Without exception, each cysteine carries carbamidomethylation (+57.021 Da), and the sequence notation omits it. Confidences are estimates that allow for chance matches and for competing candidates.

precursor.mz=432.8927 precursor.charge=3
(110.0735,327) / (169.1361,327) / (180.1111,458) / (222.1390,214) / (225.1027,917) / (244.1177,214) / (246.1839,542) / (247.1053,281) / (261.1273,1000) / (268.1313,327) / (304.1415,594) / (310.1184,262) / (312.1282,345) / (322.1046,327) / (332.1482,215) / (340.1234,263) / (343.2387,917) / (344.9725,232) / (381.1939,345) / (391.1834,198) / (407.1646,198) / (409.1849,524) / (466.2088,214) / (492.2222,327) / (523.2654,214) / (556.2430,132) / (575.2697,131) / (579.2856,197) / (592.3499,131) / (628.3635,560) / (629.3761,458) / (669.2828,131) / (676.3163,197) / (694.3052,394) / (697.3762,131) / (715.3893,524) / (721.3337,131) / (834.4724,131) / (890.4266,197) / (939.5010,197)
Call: LM[Oxidation]PSHSPSTPVK
Est. probability: 95%
Elemental formula: C56H93N15O18S | Precursor mass error: +1.5 ppm | Explained intensity: 35% | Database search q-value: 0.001 | From protein: Uncharacterized protein (2310061I04Rik, Q3UM69) | Protein positions: 302-313
Matched peaks:
110.0735,imm H
246.1839,y2
261.1273,b2
343.2387,y3
409.1849,internal PSHS
628.3635,y6
697.3762,y7-H2O
715.3893,y7
939.5010,y9

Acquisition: The sample was prepared from Mus musculus. Sample details: run type: fraction series; material: cardiac mitochondria; extract: SDS-PAGE in-gel tryptic digest. Proteins were proteolysed with trypsin. Acquisition was done on TripleTOF 5600.